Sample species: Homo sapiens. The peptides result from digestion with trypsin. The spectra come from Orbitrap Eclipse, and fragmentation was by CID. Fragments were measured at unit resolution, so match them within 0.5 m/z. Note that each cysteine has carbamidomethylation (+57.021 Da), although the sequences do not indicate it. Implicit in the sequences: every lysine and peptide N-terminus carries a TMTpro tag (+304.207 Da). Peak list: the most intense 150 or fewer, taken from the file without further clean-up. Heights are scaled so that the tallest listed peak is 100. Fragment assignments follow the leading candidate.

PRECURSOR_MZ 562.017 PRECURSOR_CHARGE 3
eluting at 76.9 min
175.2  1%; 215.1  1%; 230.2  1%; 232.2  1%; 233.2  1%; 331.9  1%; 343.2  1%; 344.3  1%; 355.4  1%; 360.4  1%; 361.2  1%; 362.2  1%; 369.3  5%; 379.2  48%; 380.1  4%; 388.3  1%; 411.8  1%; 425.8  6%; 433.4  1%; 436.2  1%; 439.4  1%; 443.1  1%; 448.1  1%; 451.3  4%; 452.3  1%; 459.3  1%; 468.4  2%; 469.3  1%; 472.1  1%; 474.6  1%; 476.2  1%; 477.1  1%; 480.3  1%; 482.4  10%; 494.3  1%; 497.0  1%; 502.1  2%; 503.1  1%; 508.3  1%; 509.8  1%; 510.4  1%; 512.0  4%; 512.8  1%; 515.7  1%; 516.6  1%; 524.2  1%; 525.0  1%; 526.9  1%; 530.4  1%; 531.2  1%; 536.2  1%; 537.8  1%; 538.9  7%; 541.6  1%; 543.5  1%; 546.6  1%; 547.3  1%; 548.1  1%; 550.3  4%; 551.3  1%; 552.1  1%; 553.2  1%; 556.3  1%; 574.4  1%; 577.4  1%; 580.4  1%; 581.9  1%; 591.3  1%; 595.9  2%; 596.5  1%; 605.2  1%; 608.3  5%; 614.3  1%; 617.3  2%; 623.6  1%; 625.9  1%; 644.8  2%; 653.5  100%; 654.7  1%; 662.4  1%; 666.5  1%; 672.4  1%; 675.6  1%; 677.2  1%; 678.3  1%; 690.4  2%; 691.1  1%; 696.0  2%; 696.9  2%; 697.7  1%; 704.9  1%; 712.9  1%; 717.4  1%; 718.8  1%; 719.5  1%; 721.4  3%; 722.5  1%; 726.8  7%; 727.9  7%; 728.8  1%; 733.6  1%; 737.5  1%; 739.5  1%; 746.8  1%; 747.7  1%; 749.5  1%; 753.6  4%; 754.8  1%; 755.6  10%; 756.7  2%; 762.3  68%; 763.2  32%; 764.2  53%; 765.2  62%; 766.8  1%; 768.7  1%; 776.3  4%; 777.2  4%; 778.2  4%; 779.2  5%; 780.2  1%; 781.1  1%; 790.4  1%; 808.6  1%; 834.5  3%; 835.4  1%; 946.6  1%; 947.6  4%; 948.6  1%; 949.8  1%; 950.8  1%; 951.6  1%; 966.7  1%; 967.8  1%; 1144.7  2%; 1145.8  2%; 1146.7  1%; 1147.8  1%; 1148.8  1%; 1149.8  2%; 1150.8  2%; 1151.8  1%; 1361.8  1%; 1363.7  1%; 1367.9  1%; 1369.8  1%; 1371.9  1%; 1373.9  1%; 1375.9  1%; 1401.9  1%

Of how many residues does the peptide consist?
9 amino acid residues.

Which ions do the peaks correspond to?
y3 at 379.2, y5 at 608.3, y6 at 721.4, y7 at 834.5, y8 at 947.6, b1++ at 369.3, b2++ at 425.8, b3++ at 482.4, b4++ at 538.9, b6++ at 653.5, b7++ at 726.8, b8++ at 755.6, y3 13C at 380.1, y6 13C at 722.5, y7 13C at 835.4, y8 13C at 948.6

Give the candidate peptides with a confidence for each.
KLLINDFGR 0.99